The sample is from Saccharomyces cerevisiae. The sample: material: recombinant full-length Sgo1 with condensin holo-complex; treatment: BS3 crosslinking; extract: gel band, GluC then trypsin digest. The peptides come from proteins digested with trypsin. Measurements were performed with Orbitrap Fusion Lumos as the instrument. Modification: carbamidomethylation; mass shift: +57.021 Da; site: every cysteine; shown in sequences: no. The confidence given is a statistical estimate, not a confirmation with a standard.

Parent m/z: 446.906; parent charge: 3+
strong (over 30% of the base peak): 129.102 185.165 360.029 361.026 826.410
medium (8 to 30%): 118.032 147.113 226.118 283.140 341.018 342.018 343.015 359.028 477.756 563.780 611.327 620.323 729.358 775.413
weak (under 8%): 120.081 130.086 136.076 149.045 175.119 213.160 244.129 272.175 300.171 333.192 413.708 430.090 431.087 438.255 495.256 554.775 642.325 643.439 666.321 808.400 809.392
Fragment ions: 120.081 = imm. F, 129.102 = y1-H2O, 130.086 = y1-NH3, 147.113 = y1, 185.165 = a2, 213.160 = b2, 244.129 = DK internal, 413.708 = y7²⁺, 477.756 = y8²⁺, 495.256 = y4, 554.775 = y10-H2O²⁺, 563.780 = y10²⁺, 620.323 = y11²⁺, 642.325 = y5, 729.358 = y6, 808.400 = y7-H2O, 826.410 = y7
Best match: VIGDKPSFNSFK (prob. 99%)
Mods: none | Explained intensity: 54% | Cleavages seen: 8 of 11 | Protein match: Protein LSM12 (LSM12, P38828) | Protein's organism: Saccharomyces cerevisiae | Termini: one end was not made by the enzyme